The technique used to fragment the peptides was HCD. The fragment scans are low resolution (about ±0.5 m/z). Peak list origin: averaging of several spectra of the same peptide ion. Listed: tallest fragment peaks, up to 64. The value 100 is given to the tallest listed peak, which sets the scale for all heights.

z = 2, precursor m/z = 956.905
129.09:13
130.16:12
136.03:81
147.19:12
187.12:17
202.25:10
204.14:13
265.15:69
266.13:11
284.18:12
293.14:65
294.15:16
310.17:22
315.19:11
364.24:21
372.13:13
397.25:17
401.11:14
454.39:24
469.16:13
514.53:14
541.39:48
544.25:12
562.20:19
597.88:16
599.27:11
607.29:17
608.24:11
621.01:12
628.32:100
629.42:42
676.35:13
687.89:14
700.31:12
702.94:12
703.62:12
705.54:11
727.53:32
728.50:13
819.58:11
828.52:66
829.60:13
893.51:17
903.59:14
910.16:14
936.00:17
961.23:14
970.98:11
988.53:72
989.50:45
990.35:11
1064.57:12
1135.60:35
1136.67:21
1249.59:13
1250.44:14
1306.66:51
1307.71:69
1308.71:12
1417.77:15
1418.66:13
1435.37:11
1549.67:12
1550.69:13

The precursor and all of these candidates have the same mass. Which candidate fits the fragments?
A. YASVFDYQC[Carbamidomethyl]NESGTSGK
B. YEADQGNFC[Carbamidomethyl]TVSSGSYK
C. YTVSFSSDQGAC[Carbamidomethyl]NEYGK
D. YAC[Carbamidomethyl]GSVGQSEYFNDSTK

Candidate B. Count of matched b and y ions: 2 for A, 16 for B, 7 for C and 3 for D.

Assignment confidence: very high
Peak labels:
y1-18: 129.09
y1: 147.19
a2: 265.15
b2: 293.14
y2: 310.17
b3: 364.24
y3: 397.25
y4: 454.39
y5: 541.39
b5: 607.29
y6: 628.32
y6 isotope: 629.42
y7: 727.53
y7 isotope: 728.50
y8: 828.52
y8 isotope: 829.60
y9: 988.53
y9 isotope: 989.50
y10: 1135.60
y10 isotope: 1136.67
y11: 1249.59
y12: 1306.66
y14: 1549.67
y14 isotope: 1550.69